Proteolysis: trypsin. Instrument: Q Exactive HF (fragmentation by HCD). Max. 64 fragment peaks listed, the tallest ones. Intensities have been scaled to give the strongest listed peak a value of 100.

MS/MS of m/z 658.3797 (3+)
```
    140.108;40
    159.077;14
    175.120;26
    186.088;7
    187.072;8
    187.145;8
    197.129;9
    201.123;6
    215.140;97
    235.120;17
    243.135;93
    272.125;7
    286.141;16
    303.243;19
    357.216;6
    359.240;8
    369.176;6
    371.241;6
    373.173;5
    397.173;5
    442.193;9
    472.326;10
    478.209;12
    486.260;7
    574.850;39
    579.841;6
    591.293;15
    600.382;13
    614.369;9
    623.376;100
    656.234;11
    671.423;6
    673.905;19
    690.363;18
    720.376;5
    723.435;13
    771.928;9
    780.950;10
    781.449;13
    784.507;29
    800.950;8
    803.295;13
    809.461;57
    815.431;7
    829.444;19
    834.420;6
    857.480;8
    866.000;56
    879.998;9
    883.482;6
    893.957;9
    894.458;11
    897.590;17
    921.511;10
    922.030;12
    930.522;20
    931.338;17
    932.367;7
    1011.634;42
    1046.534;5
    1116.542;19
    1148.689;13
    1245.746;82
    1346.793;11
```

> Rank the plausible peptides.
IELGDVTPHNIK(prop)QLK(prop)R, fairly confident, 90%

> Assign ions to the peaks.
175.12 -> y1, 201.12 -> internal-VT, 215.14 -> a2, 235.12 -> internal-PH, 243.14 -> b2, 272.13 -> internal-GDV, 286.14 -> internal-LGD, 359.24 -> y2, 373.17 -> internal-GDVT, 472.33 -> y3, 574.85 -> y8 2+, 600.38 -> y4, 623.38 -> y9 2+, 673.91 -> y10 2+, 723.44 -> y11 2+, 780.95 -> y12 2+, 781.45 -> y12 2+ M+1, 784.51 -> y5, 800.95 -> y13-NH3 2+, 809.46 -> y13 2+, 857.48 -> y14-NH3 2+, 866.00 -> y14 2+, 897.59 -> y6, 921.51 -> y15-H2O 2+, 930.52 -> y15 2+, 1011.63 -> y7, 1148.69 -> y8, 1245.75 -> y9, 1346.79 -> y10

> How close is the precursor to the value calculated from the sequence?
Since the calculated m/z is 658.3775, the error works out to +3.4 ppm.

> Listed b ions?
b2.

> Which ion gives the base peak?
The peak at m/z 623.376 is the ion y9 2+, which here means the last 9 residues (PHNIKQLKR), charge 2+.

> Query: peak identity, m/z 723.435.
The annotation at m/z 723.435 is y11 2+, which stands for the last 11 residues (VTPHNIKQLKR), charge 2+.